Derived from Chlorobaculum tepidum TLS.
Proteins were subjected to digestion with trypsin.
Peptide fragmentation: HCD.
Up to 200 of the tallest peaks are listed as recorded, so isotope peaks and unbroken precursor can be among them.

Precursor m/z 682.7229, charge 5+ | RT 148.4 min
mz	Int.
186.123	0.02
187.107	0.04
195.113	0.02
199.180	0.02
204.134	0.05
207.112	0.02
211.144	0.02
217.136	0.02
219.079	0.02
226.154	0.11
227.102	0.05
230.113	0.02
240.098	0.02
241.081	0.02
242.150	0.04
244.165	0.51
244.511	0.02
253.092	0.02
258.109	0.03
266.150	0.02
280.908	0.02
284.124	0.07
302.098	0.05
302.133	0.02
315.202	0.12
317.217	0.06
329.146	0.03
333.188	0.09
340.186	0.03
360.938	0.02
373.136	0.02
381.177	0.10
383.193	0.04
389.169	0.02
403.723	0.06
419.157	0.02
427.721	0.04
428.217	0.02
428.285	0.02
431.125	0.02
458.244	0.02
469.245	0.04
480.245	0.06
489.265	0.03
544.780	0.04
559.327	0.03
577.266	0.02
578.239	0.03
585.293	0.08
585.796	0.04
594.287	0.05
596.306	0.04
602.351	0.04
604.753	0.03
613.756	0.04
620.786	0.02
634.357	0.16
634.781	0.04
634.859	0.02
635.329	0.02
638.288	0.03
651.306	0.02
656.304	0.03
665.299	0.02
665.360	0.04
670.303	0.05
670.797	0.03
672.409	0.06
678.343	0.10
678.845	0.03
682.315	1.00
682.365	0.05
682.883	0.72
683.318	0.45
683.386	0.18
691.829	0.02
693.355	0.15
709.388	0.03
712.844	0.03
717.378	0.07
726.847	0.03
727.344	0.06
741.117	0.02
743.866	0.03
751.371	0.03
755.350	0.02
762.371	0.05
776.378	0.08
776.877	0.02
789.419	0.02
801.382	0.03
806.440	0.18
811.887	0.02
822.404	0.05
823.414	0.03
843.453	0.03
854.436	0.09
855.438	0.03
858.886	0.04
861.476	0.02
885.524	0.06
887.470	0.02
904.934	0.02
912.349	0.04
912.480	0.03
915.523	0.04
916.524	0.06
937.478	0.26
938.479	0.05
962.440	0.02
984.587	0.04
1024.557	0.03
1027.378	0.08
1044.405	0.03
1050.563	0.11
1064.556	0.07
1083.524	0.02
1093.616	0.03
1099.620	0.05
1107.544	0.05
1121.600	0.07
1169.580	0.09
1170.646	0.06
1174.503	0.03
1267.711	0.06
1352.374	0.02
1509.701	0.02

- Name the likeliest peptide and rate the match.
  * MIDHGENDDKIIAVAADDMSVSDIHDIGDLGK: 99%

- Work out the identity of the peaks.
  204.134 is y2; 317.217 is y3; 489.265 is y5; 602.351 is y6; 717.378 is y7; 854.436 is y8; 427.721 is y8++; 1169.580 is y11; 585.293 is y11++; 678.343 is y13++; 743.866 is y14++; 801.382 is y15++; 858.886 is y16++; 912.349 is b8; 1027.378 is b9; 578.239 is b10++; 634.781 is b11++; 726.847 is b13++; 776.378 is b14++; 811.887 is b15++; 904.934 is b17++; 962.440 is b18++; 186.123 is y2-H2O; 187.107 is y2-NH3; 217.136 is a2; 242.150 is internal AVA; 258.109 is internal AAD; 284.124 is internal VSD-H2O; 302.098 is internal ADD; 302.133 is internal VSD; 373.136 is internal AADD; 389.169 is internal SVSD; 585.796 is y11++ isotope; 678.845 is y13++ isotope; 727.344 is b13++ isotope; 776.877 is b14++ isotope; 855.438 is y8 isotope